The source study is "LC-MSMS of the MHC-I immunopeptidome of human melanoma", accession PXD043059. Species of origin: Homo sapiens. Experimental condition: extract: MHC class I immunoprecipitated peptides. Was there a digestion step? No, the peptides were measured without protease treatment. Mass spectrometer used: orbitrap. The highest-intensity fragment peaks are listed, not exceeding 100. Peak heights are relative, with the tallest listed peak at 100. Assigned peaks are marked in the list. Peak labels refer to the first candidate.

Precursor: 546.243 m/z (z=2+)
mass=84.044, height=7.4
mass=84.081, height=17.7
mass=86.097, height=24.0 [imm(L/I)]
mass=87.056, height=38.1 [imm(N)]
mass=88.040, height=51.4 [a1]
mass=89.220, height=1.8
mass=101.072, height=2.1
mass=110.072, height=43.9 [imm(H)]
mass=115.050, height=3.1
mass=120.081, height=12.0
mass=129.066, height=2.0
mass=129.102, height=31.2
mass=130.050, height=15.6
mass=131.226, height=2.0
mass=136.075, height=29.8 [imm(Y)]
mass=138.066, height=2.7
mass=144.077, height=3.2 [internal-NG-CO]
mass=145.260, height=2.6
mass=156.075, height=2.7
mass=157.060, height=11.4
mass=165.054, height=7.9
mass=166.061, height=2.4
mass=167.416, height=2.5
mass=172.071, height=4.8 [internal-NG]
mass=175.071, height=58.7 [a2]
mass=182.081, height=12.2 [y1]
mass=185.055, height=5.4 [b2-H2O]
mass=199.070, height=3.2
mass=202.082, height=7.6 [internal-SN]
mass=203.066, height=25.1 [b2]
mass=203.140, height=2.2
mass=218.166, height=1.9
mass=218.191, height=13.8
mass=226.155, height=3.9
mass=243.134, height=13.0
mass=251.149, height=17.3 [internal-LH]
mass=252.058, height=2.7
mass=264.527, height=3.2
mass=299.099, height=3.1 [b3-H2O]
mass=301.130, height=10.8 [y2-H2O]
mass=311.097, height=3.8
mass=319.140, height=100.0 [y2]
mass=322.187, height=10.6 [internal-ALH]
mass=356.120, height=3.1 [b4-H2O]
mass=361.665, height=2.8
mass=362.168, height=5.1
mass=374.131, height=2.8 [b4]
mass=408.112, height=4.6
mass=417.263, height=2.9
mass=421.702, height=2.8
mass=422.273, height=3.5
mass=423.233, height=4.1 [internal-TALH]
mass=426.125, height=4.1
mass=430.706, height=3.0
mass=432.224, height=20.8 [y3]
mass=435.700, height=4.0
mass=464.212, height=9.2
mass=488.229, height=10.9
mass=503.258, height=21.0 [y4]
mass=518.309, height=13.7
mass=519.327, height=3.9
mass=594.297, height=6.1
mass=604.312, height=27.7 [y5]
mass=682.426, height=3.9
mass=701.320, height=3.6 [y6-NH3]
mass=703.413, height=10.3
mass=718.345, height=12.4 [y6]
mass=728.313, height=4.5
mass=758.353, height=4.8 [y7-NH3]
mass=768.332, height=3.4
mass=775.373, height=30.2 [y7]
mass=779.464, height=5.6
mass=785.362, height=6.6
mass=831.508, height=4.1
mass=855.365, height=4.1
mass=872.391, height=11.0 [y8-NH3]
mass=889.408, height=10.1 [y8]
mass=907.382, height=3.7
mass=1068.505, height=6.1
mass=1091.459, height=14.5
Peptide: DSNGNTALHY
Estimated confidence: 0.99
Modified residues: none
Formula: C45H66N14O18
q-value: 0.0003
Protein match: KN motif and ankyrin repeat domain-containing protein 2 (KANK2, Q63ZY3)
Residues: 664-673
Protein's organism: Homo sapiens
Measured neutral mass: 1090.471 Da